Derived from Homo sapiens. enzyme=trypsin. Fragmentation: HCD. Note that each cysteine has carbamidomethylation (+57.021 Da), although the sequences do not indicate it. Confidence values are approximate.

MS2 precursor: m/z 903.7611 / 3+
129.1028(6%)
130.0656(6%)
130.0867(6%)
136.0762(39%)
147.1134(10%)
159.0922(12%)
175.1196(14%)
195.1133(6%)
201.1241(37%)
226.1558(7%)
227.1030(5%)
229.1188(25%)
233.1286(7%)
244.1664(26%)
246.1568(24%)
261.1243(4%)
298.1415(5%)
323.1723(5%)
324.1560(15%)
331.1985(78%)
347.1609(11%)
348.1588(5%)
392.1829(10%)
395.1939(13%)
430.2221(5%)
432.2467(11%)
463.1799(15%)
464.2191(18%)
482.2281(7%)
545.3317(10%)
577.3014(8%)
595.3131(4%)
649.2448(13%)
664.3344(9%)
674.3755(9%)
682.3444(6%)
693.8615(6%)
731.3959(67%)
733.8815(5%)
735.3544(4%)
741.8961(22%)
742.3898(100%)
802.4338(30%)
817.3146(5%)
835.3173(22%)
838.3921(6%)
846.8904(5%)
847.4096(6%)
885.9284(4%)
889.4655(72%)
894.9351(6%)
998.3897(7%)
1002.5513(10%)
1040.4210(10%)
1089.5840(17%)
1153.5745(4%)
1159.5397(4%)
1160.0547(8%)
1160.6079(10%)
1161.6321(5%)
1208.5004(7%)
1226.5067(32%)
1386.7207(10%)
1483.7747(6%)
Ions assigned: [(147.1134, "y1"), (244.1664, "y2"), (331.1985, "y3"), (432.2467, "y4"), (545.3317, "y5"), (674.3755, "y6"), (731.3959, "y7"), (802.4338, "y8"), (889.4655, "y9"), (1002.5513, "y10"), (1089.5840, "y11"), (1386.7207, "y14"), (693.8615, "y14^2+"), (1483.7747, "y15"), (742.3898, "y15^2+"), (1159.5397, "y22^2+"), (229.1188, "b2"), (392.1829, "b3"), (1040.4210, "b9"), (1226.5067, "b10"), (129.1028, "y1-18"), (130.0867, "y1-17"), (226.1558, "y2-18"), (733.8815, "y15-17^2+"), (1208.5004, "b10-18"), (201.1241, "a2"), (195.1133, "int PP"), (227.1030, "int PQ(deam)"), (233.1286, "int YP-28"), (261.1243, "int YP"), (298.1415, "int PQ(deam)A"), (324.1560, "int PPQ(deam)"), (348.1588, "int PYS"), (395.1939, "int PPQ(deam)A"), (482.2281, "int PPQ(deam)AS"), (595.3131, "int PPQ(deam)ASL"), (649.2448, "int PYSDGE"), (136.0762, "immonium Y"), (159.0922, "immonium W")]
Proposed peptide: DIYPYSDGEWPPQ(deam)ASLSAGELTSPK
How sure: high
Other possibilities: none in contention
Mods: deamidation on Q13
Calculated monoisotopic mass: 2708.2494 Da
Precursor mass error: +4.5 ppm
Explained intensity: 76%
Organism: Homo sapiens
Observed mass: 2708.261 Da
Stretches of unproven order: D1-I2, P4-E9, P12-A14